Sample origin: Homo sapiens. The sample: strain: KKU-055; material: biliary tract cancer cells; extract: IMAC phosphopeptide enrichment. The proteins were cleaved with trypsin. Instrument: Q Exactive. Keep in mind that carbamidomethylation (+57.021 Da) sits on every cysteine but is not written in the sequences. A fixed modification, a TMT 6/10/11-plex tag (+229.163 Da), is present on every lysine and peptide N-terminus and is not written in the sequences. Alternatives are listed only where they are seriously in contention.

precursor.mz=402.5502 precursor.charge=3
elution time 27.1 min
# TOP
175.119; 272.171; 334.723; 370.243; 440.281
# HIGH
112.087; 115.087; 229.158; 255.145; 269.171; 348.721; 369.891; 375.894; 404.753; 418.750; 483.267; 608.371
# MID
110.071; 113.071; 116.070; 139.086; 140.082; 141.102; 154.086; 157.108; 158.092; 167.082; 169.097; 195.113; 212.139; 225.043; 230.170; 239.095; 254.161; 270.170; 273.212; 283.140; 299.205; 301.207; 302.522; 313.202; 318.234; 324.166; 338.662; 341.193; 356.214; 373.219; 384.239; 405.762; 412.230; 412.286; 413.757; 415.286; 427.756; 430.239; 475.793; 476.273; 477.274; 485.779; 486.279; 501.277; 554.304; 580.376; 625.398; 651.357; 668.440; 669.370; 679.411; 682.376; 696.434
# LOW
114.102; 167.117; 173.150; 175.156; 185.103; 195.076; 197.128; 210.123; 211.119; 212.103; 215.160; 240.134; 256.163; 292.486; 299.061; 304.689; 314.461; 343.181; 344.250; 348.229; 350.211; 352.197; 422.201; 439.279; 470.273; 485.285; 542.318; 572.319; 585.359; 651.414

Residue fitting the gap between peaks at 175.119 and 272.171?
The difference is 97.052, which corresponds to proline (P), residue mass 97.053.

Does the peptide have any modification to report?
Yes. On the peptide: phosphorylation on S7.

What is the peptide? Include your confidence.
ARPAAAS[+79.9663]PR
ID confidence: 0.99
Competing matches: none close

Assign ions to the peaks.
112.087 -> R-17 immonium | 141.102 -> int PA-28 | 157.108 -> y1-18 | 158.092 -> y1-17 | 169.097 -> int PA | 175.119 -> y1 | 229.158 -> b2^2 | 230.170 -> tag ion | 240.134 -> int PAA | 254.161 -> y2-18 | 255.145 -> y2-17 | 269.171 -> b3-17^2 | 272.171 -> y2 | 273.212 -> a1 | 301.207 -> b1 | 304.689 -> b4-17^2 | 313.202 -> b4^2 | 341.193 -> y3-98 | 348.721 -> b5^2 | 369.891 -> precursor-98^3 | 384.239 -> b6^2 | 412.230 -> y4-98 | 418.750 -> b7-98^2 | 440.281 -> b2-17 | 483.267 -> y5-98 | 554.304 -> y6-98 | 608.371 -> b4-17 | 625.398 -> b4 | 651.357 -> y7-98 | 668.440 -> a5 | 679.411 -> b5-17 | 696.434 -> b5

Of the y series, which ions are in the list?
y1 and y2.

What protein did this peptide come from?
LEM domain-containing protein 2 (LEMD2, Q8NC56), residues 76 to 84.

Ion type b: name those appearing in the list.
b1, b2, b4, b5 and b6.

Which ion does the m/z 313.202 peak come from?
mz=313.202; ion=b4^2; description=the first 4 residues (ARPA), charge 2+